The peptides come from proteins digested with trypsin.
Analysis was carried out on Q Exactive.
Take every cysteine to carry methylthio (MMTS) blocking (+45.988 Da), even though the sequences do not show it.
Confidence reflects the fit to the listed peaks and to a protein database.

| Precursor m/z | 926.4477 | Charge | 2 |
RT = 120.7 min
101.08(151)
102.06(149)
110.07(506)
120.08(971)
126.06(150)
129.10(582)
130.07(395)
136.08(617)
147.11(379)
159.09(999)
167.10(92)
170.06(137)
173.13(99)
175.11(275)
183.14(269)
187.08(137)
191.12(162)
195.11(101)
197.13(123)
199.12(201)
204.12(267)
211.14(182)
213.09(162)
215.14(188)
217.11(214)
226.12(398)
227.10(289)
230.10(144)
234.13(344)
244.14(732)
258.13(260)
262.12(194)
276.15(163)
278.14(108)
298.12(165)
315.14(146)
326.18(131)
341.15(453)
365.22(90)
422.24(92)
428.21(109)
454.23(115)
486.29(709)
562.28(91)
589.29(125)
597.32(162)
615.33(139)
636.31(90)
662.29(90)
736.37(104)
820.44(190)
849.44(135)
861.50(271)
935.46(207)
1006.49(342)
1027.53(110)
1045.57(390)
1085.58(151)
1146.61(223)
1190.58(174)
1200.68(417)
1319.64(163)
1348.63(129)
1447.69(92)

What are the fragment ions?
120.08 → immonium F
136.08 → immonium Y
147.11 → y1
159.09 → immonium W
191.12 → a2
276.15 → y2
486.29 → y4
597.32 → y5-H2O
615.33 → y5
662.29 → b5
1027.53 → y9
1190.58 → y10
1319.64 → y11
1447.69 → y12

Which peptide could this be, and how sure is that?
  AFWQEYNNAIEPLEK (99%)